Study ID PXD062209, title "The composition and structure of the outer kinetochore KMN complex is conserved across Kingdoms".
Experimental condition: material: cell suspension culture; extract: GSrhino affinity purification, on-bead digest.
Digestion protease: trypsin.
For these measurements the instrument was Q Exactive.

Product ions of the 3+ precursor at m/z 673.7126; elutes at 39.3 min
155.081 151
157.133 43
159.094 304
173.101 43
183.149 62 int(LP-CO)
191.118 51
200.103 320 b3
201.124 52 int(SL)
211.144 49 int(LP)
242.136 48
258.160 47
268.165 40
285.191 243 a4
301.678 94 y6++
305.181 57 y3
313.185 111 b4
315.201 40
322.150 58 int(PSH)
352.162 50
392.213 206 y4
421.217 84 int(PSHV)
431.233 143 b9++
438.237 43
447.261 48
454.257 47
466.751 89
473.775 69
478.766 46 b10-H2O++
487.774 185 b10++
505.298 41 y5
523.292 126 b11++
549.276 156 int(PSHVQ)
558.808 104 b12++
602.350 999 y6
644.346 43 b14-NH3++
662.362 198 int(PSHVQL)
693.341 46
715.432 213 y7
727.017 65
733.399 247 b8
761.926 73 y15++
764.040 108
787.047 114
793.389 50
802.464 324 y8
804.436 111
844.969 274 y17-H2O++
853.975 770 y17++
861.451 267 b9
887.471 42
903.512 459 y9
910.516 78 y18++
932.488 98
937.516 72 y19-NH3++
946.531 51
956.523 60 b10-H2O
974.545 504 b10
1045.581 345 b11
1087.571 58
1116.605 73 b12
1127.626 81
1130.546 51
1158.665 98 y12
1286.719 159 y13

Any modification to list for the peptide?
Negative.

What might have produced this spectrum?
* AGALPSHVQLAATSLPISGTK (high, 99%)

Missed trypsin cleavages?
None.

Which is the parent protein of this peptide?
Ribosome biogenesis regulatory protein homolog (At2g37990, Q9SH88), residues 179 to 199; it is shared, with other genes numbering 3.

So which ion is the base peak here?
Assignment for m/z 602.350: y6, i.e. the last 6 residues (PISGTK), charge 1+.